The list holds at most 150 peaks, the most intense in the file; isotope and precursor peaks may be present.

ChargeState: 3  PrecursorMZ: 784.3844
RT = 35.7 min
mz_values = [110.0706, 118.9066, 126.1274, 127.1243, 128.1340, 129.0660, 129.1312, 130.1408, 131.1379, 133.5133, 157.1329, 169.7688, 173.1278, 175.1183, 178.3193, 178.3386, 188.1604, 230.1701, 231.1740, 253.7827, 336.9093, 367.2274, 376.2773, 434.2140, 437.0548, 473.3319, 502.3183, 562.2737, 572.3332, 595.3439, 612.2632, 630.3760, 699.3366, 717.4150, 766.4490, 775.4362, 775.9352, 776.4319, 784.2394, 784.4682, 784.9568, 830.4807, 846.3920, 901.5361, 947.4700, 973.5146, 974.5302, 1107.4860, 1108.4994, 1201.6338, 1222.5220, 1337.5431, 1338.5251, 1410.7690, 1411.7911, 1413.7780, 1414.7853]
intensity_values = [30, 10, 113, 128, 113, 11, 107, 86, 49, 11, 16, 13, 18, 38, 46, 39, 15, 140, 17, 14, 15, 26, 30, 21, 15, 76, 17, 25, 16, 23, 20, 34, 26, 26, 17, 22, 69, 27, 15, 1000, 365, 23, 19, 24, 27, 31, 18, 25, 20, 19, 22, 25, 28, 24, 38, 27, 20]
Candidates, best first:
- SGK(tmt)QSIAIDDC(cam)TFHQC(cam)VR	99%
PTMs: a TMT 6/10/11-plex tag on K3, carbamidomethylation on C11 and carbamidomethylation on C16 | Chemical formula: C95[13C]4H160N29[15N]O32S2 | Precursor mass error: -2.0 ppm | Intensity explained: 35% | Cleavages seen: 14 of 17 | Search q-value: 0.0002 | Residues the ladder does not order: S1-K3, C16-V17
Fragment matches: 110.0706 is Imm-H, 126.1274 is tag reporter, 127.1243 is tag reporter, 128.1340 is tag reporter, 129.1312 is tag reporter, 130.1408 is tag reporter, 131.1379 is tag reporter, 175.1183 is y1, 230.1701 is whole tag, 231.1740 is whole tag M+1, 434.2140 is y3, 502.3183 is b3, 562.2737 is y4, 630.3760 is b4, 699.3366 is y5, 717.4150 is b5, 830.4807 is b6, 846.3920 is y6, 901.5361 is b7, 947.4700 is y7, 1107.4860 is y8, 1222.5220 is y9, 1337.5431 is y10

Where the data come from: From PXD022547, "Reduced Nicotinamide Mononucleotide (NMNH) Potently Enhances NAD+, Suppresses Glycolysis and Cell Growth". Sample source (organism): Homo sapiens. Sample conditions: material: cultured cells. Enzymatic digestion was performed using trypsin. Instrument and fragmentation method: Orbitrap Fusion Lumos, HCD.